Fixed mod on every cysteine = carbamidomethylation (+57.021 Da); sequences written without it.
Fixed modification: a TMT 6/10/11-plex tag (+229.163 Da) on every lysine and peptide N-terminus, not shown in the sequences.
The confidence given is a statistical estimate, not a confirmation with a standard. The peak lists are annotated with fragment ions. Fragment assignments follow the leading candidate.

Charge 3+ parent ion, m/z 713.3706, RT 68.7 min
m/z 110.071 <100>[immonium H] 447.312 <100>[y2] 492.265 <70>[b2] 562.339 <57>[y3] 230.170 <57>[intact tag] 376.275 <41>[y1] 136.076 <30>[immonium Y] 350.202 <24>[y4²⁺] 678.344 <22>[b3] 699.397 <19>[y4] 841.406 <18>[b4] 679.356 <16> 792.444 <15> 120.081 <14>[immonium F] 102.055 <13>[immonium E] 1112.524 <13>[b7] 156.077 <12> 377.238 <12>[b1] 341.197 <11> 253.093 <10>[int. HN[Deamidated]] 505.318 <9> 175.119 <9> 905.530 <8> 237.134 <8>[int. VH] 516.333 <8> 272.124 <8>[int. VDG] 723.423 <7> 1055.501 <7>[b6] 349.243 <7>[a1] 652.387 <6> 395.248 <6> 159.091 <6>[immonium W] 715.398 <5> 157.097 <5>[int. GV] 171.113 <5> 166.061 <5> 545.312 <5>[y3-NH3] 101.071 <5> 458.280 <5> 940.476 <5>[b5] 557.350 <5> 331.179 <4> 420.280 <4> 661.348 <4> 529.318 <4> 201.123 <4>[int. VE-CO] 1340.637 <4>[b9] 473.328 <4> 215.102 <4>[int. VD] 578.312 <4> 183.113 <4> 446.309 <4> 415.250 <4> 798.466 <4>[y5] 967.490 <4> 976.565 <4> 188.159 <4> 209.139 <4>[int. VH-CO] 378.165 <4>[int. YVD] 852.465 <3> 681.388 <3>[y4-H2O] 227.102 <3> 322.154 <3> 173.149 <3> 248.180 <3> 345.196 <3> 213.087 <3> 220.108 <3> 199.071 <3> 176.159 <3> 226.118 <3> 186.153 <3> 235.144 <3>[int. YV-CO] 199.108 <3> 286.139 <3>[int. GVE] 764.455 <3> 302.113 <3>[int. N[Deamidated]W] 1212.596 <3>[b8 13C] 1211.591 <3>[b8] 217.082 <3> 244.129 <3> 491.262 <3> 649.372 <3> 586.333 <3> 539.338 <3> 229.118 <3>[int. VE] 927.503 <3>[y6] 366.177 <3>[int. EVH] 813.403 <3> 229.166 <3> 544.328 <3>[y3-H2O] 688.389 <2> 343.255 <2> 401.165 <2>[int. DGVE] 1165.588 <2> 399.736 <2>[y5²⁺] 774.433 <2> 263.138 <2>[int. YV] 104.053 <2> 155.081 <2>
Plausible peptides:
- FN[Deamidated]WYVDGVEVHN[Deamidated]AK, 99%
Mods: deamidation on N2 and deamidation on N12 | Monoisotopic mass: 2137.0886 Da | Intensity explained: 73% | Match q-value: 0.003 | Precursor neutral mass: 2137.090 Da

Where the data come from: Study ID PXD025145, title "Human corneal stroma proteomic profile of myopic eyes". Sample organism: Homo sapiens. Recorded for this sample: run type: fraction series; material: corneal stroma tissue (surgical lenticule); clinical group: myopia; tmt channels: low myopia (3 pools) and high myopia (3 pools); fraction: fraction 5. The digesting enzyme was trypsin. These are HCD spectra acquired on Q Exactive.